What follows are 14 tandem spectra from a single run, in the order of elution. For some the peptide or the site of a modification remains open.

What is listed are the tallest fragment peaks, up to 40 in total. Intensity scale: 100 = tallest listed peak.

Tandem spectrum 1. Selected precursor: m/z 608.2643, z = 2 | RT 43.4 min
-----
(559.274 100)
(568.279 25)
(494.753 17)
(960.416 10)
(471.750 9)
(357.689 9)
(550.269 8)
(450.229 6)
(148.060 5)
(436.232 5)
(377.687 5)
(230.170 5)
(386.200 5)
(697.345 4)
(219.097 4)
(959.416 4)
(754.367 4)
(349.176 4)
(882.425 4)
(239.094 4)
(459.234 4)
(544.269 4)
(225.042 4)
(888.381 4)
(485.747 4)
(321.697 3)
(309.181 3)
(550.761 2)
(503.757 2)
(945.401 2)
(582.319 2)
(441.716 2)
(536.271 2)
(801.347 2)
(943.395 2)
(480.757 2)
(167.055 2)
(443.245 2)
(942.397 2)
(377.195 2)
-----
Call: (+229.16)-SGS(+79.97)RDGQAE
Confidence in the match: 55%
Not ruled out: (+229.16)-S(+79.97)GSRDGQAE - 45%
Peaks accounted for for the first candidate:
148.060	y(1)
219.097	y(2)
230.170	tag ion
357.689	b(5)-H3PO4++
386.200	b(6)-H3PO4++
443.245	b(3)-H3PO4
450.229	b(7)-H3PO4++
485.747	b(8)-H3PO4++
559.274	parent-H3PO4++
801.347	y(8)-H3PO4

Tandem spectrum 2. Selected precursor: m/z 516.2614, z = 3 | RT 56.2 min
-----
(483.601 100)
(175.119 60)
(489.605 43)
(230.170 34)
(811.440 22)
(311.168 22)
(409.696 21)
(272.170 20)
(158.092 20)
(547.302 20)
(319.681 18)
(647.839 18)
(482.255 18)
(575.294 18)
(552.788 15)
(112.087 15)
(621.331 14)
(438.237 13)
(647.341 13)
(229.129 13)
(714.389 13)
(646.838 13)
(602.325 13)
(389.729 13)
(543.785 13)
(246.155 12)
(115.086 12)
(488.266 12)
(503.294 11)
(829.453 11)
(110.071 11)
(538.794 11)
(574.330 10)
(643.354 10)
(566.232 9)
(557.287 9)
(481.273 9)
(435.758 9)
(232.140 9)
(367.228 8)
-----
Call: (+229.16)-HDRPAS(+79.97)AGTVAR
Confidence in the match: 99%
Modifications: a TMT 6/10/11-plex tag on the N-terminus and phosphorylation on S6; Monoisotopic mass: 1545.7616 Da
Peaks accounted for:
110.071	Imm-H
112.087	Imm-R-NH3
158.092	y(1)-NH3
175.119	y(1)
229.129	y(2)-NH3
230.170	tag ion
246.155	y(2)
311.168	b(3)-NH3++
319.681	b(3)++
367.228	b(1)
438.237	b(6)-H3PO4++
482.255	b(2)
483.601	parent-H3PO4+++
503.294	y(5)
552.788	b(9)-H3PO4++
574.330	y(6)
602.325	b(10)-H3PO4++
621.331	b(3)-NH3
643.354	y(7)-H3PO4
714.389	y(8)-H3PO4
811.440	y(9)-H3PO4

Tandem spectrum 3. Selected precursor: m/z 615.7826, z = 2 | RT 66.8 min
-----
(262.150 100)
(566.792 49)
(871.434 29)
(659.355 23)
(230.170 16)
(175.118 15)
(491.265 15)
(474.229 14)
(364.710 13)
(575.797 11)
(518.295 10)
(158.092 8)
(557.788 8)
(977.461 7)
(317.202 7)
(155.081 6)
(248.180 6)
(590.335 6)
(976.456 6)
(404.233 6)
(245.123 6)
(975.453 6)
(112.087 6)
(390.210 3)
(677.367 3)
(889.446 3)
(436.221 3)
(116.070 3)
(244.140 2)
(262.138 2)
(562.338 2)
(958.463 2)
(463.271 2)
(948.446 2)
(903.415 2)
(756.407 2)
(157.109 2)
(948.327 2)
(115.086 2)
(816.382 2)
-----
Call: (+229.16)-SSSVS(+79.97)PDSR
Confidence in the match: 99%
Modifications: a TMT 6/10/11-plex tag on the N-terminus and phosphorylation on S5; Monoisotopic mass: 1229.5492 Da
Peaks accounted for:
112.087	Imm-R-NH3
157.109	y(1)-H2O
158.092	y(1)-NH3
175.118	y(1)
230.170	tag ion
244.140	y(2)-H2O
245.123	y(2)-NH3
262.150	y(2)
317.202	b(1)
404.233	b(2)
463.271	a(3)
474.229	y(4)
491.265	b(3)
562.338	a(4)
566.792	parent-H3PO4++
590.335	b(4)
659.355	b(5)-H3PO4
756.407	b(6)-H3PO4
816.382	y(8)-H3PO4
871.434	b(7)-H3PO4
958.463	b(8)-H3PO4

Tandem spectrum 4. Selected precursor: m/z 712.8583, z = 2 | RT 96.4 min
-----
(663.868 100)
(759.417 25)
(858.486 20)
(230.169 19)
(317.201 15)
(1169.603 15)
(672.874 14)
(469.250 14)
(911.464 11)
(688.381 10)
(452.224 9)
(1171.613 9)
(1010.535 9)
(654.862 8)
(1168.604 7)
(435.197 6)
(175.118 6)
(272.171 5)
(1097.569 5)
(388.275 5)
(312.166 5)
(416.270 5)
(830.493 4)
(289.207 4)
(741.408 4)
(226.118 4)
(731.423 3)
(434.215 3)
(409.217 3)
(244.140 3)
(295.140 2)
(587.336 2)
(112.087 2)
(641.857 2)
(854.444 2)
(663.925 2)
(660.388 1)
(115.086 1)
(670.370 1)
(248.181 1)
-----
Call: (+229.16)-SVGGGTAVPQS(+79.97)R
Confidence in the match: 99%
Modifications: a TMT 6/10/11-plex tag on the N-terminus and phosphorylation on S11; Monoisotopic mass: 1423.7023 Da
Peaks accounted for:
112.087	Imm-R-NH3
175.118	y(1)
226.118	internal PQ
230.169	tag ion
244.140	y(2)-H3PO4
289.207	a(1)
317.201	b(1)
388.275	a(2)
416.270	b(2)
469.250	y(4)-H3PO4
587.336	b(5)
660.388	a(6)
663.868	parent-H3PO4++
670.370	b(6)-H2O
688.381	b(6)
731.423	a(7)
741.408	b(7)-H2O
759.417	b(7)
830.493	a(8)
854.444	y(9)-H3PO4
858.486	b(8)
911.464	y(10)-H3PO4
1010.535	y(11)-H3PO4

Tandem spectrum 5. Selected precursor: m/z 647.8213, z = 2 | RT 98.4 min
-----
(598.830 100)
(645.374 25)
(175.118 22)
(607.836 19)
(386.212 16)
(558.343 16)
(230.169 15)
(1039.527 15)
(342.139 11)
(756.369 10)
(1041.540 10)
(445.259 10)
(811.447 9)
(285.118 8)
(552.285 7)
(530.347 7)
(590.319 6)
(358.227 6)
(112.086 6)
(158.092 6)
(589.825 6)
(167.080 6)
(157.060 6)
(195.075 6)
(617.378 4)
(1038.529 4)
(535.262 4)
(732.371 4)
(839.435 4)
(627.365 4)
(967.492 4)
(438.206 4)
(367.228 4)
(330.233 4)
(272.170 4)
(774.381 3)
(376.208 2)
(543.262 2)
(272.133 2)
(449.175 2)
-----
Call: (+229.16)-GASLSPS(+79.97)PNR
Confidence in the match: 98%
Modifications: a TMT 6/10/11-plex tag on the N-terminus and phosphorylation on S7; Monoisotopic mass: 1293.6281 Da
Peaks accounted for:
112.086	Imm-R-NH3
158.092	y(1)-NH3
175.118	y(1)
230.169	tag ion
272.133	y(2)-NH3
330.233	a(2)
358.227	b(2)
386.212	y(3)
445.259	b(3)
530.347	a(4)
552.285	y(5)-H3PO4
558.343	b(4)
598.830	parent-H3PO4++
617.378	a(5)
627.365	b(5)-H2O
645.374	b(5)
811.447	b(7)-H3PO4
839.435	y(8)-H3PO4

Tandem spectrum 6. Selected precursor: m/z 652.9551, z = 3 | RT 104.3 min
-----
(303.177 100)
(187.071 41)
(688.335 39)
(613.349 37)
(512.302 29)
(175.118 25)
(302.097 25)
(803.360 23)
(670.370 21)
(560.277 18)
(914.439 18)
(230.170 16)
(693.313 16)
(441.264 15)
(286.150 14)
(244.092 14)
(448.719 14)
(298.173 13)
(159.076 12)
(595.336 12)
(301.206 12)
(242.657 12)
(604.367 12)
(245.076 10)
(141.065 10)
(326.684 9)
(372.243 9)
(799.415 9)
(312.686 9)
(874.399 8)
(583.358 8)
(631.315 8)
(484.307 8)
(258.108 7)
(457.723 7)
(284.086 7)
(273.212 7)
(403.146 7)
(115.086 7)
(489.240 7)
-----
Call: (+229.16)-AAS(+79.97)ATGEDAADGAAADQR
Confidence in the match: 98%
Modifications: a TMT 6/10/11-plex tag on the N-terminus and phosphorylation on S3; Monoisotopic mass: 1955.8425 Da
Peaks accounted for:
141.065	internal TG-H2O
159.076	internal TG
175.118	y(1)
187.071	internal GE
230.170	tag ion
244.092	internal DQ
245.076	internal ED
258.108	internal DAA
273.212	a(1)
284.086	internal GED-H2O
286.150	y(2)-NH3
301.206	b(1)
302.097	internal GED
303.177	y(2)
372.243	b(2)
403.146	internal TGED
441.264	b(3)-H3PO4
489.240	y(4)
512.302	b(4)-H3PO4
560.277	y(5)
613.349	b(5)-H3PO4
631.315	y(6)
670.370	b(6)-H3PO4
688.335	y(7)
693.313	b(5)-H2O
799.415	b(7)-H3PO4
803.360	y(8)
874.399	y(9)
914.439	b(8)-H3PO4

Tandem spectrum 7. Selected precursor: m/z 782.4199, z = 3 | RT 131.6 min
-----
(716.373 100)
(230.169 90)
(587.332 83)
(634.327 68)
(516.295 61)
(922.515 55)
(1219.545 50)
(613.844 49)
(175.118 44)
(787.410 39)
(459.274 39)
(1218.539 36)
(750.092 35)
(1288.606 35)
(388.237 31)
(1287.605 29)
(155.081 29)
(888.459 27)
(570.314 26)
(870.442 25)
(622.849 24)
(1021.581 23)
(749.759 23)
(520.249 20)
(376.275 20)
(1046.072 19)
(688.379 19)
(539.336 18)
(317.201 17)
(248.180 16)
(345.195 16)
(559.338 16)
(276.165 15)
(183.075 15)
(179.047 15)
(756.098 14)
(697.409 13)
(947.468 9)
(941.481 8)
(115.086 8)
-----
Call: (+229.16)-DRS(+79.97)PSK(+229.16)DVPGAGTYK(+229.16)
Confidence in the match: 90%
Not ruled out: (+229.16)-DRSPS(+79.97)K(+229.16)DVPGAGTYK(+229.16) - 10%
Modifications: a TMT 6/10/11-plex tag on the N-terminus, phosphorylation on S3, a TMT 6/10/11-plex tag on K6 and a TMT 6/10/11-plex tag on K15; Monoisotopic mass: 2344.2397 Da
Peaks accounted for for the first candidate:
230.169	tag ion
317.201	a(1)
345.195	b(1)
376.275	y(1)
539.336	y(2)
570.314	b(3)-H3PO4
613.844	b(7)-H3PO4++
697.409	y(4)
749.759	parent-H3PO4+++
750.092	parent-H3PO4+++ isotope
922.515	y(7)
1021.581	y(8)

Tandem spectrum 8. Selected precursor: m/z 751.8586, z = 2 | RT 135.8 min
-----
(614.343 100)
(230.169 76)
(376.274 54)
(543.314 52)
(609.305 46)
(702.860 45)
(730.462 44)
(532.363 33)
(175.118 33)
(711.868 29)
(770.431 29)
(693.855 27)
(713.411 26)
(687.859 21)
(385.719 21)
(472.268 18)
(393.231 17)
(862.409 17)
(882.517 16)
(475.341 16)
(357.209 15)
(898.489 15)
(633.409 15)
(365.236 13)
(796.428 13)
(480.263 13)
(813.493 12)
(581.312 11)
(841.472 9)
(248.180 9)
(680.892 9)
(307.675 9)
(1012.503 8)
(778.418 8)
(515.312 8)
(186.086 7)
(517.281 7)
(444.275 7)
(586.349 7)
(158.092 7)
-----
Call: (+229.16)-YSEPSS(+79.97)PSALR
Confidence in the match: 60%
Not ruled out: (+229.16)-YSEPS(+79.97)SPSALR - 25%; (+229.16)-YSEPSSPS(+79.97)ALR - 15%
Peaks accounted for for the first candidate:
158.092	y(1)-NH3
175.118	y(1)
230.169	tag ion
365.236	a(1)
393.231	b(1)
480.263	b(2)
581.312	a(3)
609.305	b(3)
702.860	parent-H3PO4++
796.428	y(8)-H3PO4
862.409	b(6)-H3PO4
1012.503	y(10)-H3PO4

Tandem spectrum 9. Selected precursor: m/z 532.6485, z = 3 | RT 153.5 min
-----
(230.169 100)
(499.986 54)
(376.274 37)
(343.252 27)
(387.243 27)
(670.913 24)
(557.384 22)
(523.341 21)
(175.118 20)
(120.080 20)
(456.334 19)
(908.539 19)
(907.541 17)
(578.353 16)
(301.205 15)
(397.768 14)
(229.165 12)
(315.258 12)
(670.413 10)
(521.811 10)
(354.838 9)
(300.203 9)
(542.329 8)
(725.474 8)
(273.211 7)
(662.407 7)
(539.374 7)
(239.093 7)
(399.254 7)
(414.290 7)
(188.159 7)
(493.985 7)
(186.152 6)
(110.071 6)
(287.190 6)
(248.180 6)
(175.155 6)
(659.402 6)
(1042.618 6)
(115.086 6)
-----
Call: (+229.16)-LLTVS(+79.97)PSGK(+229.16)R
Confidence in the match: 98%
Modifications: a TMT 6/10/11-plex tag on the N-terminus, phosphorylation on S5 and a TMT 6/10/11-plex tag on K9; Monoisotopic mass: 1594.9213 Da
Peaks accounted for:
175.118	y(1)
230.169	tag ion
315.258	a(1)
343.252	b(1)
387.243	y(5)++
456.334	b(2)
499.986	parent-H3PO4+++
521.811	y(8)-H3PO4++
539.374	b(3)-H2O
557.384	b(3)
578.353	y(9)-H3PO4++
659.402	y(4)-NH3
725.474	b(5)-H3PO4
1042.618	y(8)-H3PO4

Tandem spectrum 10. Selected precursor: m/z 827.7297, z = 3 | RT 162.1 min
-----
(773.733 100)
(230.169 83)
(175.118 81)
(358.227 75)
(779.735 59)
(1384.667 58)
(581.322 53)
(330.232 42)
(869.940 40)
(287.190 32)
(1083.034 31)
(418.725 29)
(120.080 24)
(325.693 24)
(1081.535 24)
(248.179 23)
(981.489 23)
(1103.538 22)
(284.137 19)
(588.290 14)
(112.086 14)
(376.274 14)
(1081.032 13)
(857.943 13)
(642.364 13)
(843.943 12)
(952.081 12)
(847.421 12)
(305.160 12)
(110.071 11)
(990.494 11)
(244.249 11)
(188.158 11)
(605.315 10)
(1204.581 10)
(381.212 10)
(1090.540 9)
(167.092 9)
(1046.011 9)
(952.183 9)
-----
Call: (+229.16)-GAPGS(+79.97)PTRPM(+15.99)TQQGGGAPWFR
Confidence in the match: 85%
Modifications: a TMT 6/10/11-plex tag on the N-terminus, phosphorylation on S5 and oxidation on M10; Monoisotopic mass: 2480.1623 Da
Peaks accounted for:
112.086	Imm-R-NH3
120.080	Imm-F
175.118	y(1)
230.169	tag ion
287.190	b(1)
305.160	y(2)-NH3
330.232	a(2)
358.227	b(2)
581.322	b(5)-H3PO4
588.290	y(4)-NH3
605.315	y(4)
847.421	y(8)
1103.538	y(10)
1204.581	y(11)
1384.667	y(13)-CH4SO

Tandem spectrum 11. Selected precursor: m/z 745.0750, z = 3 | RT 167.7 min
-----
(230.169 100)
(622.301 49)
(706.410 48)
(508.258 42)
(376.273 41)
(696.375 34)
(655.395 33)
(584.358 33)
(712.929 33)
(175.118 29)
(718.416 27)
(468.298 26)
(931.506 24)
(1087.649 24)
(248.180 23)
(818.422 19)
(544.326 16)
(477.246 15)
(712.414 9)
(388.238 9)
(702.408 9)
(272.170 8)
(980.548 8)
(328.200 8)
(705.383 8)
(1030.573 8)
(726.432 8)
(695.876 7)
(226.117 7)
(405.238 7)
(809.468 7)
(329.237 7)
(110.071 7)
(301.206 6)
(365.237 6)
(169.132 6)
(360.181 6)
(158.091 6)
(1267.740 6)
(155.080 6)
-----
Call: (+229.16)-YDNPVLVS(+79.97)TSK(+229.16)DK(+229.16)
Confidence in the match: 50%
Not ruled out: (+229.16)-YDNPVLVST(+79.97)SK(+229.16)DK(+229.16) - 45%
Peaks accounted for for the first candidate:
230.169	tag ion
365.237	a(1)
376.273	y(1)
468.298	y(4)++
508.258	b(2)
622.301	b(3)
712.414	parent-H3PO4+++
818.422	b(5)
931.506	b(6)
1030.573	b(7)

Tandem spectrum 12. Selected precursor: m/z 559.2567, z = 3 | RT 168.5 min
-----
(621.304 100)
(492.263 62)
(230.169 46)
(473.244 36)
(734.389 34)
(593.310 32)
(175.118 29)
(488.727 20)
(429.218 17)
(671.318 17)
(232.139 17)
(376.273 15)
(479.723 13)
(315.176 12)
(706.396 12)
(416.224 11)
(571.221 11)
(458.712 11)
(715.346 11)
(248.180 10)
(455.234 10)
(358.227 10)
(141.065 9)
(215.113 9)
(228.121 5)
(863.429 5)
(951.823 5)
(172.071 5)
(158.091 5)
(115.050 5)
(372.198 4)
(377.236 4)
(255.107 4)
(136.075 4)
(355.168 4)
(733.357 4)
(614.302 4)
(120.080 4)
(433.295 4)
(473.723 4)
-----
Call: (+229.16)-FDELEGGGAGTT(+79.97)GR
Confidence in the match: 80%
Not ruled out: (+229.16)-FDELEGGGAGT(+79.97)TGR - 20%
Peaks accounted for for the first candidate:
115.050	internal GG
120.080	Imm-F
158.091	y(1)-NH3
172.071	internal GGG
175.118	y(1)
215.113	y(2)-NH3
230.169	tag ion
232.139	y(2)
315.176	y(3)-H3PO4
377.236	b(1)
416.224	y(4)-H3PO4
473.244	y(5)-H3PO4
492.263	b(2)
571.221	y(5)
593.310	a(3)
621.304	b(3)
706.396	a(4)
715.346	y(9)-H3PO4
734.389	b(4)
863.429	b(5)

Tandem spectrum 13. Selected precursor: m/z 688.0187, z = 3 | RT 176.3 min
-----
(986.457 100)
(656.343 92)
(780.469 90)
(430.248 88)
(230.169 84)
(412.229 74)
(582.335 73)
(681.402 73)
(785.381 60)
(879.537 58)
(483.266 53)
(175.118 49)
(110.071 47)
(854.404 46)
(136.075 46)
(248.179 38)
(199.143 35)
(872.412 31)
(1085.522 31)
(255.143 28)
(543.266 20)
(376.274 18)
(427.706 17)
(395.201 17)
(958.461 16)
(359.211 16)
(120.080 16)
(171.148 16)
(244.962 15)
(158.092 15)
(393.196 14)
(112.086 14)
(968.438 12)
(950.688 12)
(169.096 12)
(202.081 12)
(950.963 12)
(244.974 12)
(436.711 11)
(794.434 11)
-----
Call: (+229.16)-EAPEESNVVVVVAPAS(+79.97)R
Confidence in the match: 99%
Modifications: a TMT 6/10/11-plex tag on the N-terminus and phosphorylation on S16; Monoisotopic mass: 2061.0346 Da
Peaks accounted for:
112.086	Imm-R-NH3
158.092	y(1)-NH3
169.096	internal AP
171.148	internal VV-CO
175.118	y(1)
199.143	internal VV
202.081	internal SN
230.169	tag ion
359.211	b(1)
412.229	y(4)-H3PO4
430.248	b(2)
483.266	y(5)-H3PO4
582.335	y(6)-H3PO4
656.343	b(4)
681.402	y(7)-H3PO4
780.469	y(8)-H3PO4
785.381	b(5)
854.404	b(6)-H2O
872.412	b(6)
879.537	y(9)-H3PO4
958.461	a(7)
968.438	b(7)-H2O
986.457	b(7)
1085.522	b(8)

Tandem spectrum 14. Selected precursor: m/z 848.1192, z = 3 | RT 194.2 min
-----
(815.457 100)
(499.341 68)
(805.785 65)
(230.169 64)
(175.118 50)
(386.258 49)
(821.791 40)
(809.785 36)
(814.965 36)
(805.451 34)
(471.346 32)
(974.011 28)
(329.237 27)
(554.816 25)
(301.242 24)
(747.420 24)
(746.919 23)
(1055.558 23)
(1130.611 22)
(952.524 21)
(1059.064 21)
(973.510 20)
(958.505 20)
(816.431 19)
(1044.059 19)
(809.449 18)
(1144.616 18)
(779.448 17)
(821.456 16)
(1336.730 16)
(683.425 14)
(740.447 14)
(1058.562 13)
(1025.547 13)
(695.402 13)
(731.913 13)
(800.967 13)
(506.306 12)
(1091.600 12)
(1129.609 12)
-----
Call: (+229.16)-VGLPSGPDRPLAPAAPGSS(+79.97)FLAR
Confidence in the match: 70%
Not ruled out: (+229.16)-VGLPSGPDRPLAPAAPGS(+79.97)SFLAR - 25%
Peaks accounted for for the first candidate:
175.118	y(1)
230.169	tag ion
301.242	a(1)
329.237	b(1)
386.258	b(2)
471.346	a(3)
499.341	b(3)
506.306	y(4)
554.816	b(9)++
683.425	b(5)
695.402	b(12)++
740.447	b(6)
746.919	y(15)-H3PO4++
747.420	y(15)-H3PO4++ isotope
779.448	b(14)++
814.965	b(15)++
815.457	parent-H3PO4+++
816.431	y(8)-H3PO4
952.524	b(8)
958.505	y(10)-H3PO4
973.510	y(20)-H3PO4++
974.011	y(20)-H3PO4++ isotope
1055.558	y(11)-H3PO4
1058.562	y(22)-H3PO4++
1059.064	y(22)-H3PO4++ isotope
1091.600	b(9)-NH3
1336.730	y(14)-H3PO4

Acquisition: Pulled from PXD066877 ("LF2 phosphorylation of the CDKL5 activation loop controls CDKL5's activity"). Species: Chlamydomonas reinhardtii. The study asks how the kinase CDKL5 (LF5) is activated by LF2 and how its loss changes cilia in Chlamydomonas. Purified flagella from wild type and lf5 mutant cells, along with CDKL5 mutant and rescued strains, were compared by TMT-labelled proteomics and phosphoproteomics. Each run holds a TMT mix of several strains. Sample conditions: method: TMT 6-plex, Q Exactive Plus. enzyme=trypsin. The method of fragmentation was HCD.